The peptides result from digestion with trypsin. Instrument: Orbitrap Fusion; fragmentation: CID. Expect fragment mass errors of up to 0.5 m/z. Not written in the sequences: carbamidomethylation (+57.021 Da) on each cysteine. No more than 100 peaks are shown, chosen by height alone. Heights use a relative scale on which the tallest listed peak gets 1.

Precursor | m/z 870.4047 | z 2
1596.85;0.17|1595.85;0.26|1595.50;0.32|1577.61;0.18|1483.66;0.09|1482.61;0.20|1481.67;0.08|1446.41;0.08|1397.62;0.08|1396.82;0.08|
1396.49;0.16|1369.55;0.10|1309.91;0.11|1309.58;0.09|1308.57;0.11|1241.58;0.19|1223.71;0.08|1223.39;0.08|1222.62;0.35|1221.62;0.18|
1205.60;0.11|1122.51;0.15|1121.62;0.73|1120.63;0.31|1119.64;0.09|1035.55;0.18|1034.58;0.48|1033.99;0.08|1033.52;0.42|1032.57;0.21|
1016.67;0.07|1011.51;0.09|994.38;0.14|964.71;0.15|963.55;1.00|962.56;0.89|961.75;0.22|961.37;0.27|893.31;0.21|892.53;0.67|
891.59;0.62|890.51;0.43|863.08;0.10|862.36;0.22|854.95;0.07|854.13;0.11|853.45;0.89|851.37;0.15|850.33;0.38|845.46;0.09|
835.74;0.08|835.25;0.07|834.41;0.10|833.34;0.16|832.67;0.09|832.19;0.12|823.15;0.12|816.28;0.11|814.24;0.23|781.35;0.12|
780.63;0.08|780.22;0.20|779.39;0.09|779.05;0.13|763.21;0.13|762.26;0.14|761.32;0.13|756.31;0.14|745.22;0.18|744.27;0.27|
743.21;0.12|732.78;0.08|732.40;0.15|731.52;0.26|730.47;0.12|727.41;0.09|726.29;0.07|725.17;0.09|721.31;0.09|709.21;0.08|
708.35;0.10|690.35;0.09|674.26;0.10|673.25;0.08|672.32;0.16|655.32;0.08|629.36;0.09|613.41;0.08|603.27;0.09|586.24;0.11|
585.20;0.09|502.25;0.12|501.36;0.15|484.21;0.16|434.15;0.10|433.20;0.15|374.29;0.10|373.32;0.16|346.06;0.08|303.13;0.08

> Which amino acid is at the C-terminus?
Lysine, symbol K.

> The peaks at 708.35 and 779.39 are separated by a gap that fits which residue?
With a residue mass of 71.04, alanine (A) matches the gap of 71.04.

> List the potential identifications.
  TEDSSTSAACTQQLLK (confidence 99%)

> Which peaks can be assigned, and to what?
346.06: b3; 373.32: y3; 433.20: b4; 501.36: y4; 603.27: b6-H2O; 629.36: y5; 690.35: b7-H2O; 708.35: b7; 730.47: y6; 761.32: b8-H2O; 779.39: b8; 850.33: b9; 851.37: b9 isotope; 890.51: y7; 1032.57: y9; 1119.64: y10

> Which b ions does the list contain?
b3, b4, b7, b8 and b9.

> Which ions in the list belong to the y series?
y3, y4, y5, y6, y7, y9 and y10.